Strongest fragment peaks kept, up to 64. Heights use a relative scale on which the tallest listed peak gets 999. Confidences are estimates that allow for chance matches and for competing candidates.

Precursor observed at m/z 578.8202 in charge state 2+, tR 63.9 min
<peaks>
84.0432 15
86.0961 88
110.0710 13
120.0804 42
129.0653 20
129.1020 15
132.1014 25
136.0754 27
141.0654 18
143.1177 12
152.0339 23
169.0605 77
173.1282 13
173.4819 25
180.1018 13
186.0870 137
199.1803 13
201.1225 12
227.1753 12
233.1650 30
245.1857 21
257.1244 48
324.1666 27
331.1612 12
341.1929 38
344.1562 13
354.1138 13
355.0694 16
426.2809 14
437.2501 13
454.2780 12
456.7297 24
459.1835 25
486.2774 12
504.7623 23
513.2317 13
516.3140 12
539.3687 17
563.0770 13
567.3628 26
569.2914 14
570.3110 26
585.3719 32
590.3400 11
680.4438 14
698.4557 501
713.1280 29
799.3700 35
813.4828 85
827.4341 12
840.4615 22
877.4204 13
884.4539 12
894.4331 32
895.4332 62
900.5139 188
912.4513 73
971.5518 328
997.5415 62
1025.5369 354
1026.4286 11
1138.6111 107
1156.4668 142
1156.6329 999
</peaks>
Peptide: GQASDPSRLLL (99%)
Formula: C49H85N15O17 | Theoretical neutral mass: 1155.6248 Da | Share of listed intensity explained: 80% | Cleavages seen: 7 of 10 | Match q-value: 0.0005 | Protein's organism: Homo sapiens | Observed mass: 1155.626 Da
Peak labels: 132.1014 = y1 | 245.1857 = y2 | 698.4557 = y6 | 813.4828 = y7 | 900.5139 = y8 | 971.5518 = y9 | 486.2774 = y9^2 | 186.0870 = b2 | 257.1244 = b3 | 344.1562 = b4 | 459.1835 = b5 | 799.3700 = b8 | 912.4513 = b9 | 456.7297 = b9^2 | 1025.5369 = b10 | 227.1753 = y2-18 | 680.4438 = y6-18 | 169.0605 = b2-17 | 895.4332 = b9-17 | 504.7623 = b10-17^2 | 884.4539 = a9 | 997.5415 = a10 | 570.3110 = parent-17^2 | 1156.6329 = parent | 341.1929 = int PSR | 454.2780 = int PSRL | 567.3628 = int PSRLL | 84.0432 = imm Q-17 | 86.0961 = imm L/I

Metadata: The biological material was derived from Homo sapiens. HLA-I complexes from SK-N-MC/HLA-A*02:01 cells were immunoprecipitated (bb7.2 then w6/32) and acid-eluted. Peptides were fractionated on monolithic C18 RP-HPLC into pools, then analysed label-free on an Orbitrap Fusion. Conditions of this sample: run type: fraction series; strain: SK-N-MC expressing HLA-A*02:01; material: cells; health: Ewing sarcoma; treatment: untreated; extract: HLA class I peptides (bb7.2 immunoprecipitation); fraction: 2. These are peptides measured without any protease digest. Data acquired on Orbitrap Fusion.